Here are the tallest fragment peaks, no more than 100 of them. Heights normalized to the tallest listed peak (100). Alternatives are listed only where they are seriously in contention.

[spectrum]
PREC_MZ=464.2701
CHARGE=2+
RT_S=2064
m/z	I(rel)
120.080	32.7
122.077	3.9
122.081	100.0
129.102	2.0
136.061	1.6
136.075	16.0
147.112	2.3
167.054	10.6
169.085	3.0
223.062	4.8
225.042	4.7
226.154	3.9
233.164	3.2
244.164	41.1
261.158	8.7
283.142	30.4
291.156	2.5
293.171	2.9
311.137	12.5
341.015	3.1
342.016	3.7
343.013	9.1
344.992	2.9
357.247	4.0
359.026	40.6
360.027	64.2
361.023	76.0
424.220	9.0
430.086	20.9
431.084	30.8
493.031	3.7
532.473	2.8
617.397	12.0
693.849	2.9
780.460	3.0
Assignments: [(120.080, "immonium F"), (129.102, "y1-H2O"), (136.075, "immonium Y"), (147.112, "y1"), (226.154, "y2-H2O"), (244.164, "y2"), (283.142, "a2"), (311.137, "b2"), (357.247, "y3"), (424.220, "int. YFL"), (617.397, "y5"), (780.460, "y6")]
Best candidate: FYFLIPK, confident
Modifications: none
Mass error: -1.0 ppm
Backbone bonds with an ion: 5 of 6
Protein: Uncharacterized protein (SS50377_14061, V6LQU0)
Protein positions: 269-275
Taxon: Spironucleus salmonicida
Neutral mass: 926.526 Da
Order not fixed by the main ion series: F3-L4

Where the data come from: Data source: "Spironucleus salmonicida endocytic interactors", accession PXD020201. The sample was obtained from Spironucleus salmonicida. Experimental condition: extract: native anti-HA co-immunoprecipitation eluate. Digestion: trypsin. Data were collected on Orbitrap Fusion Lumos.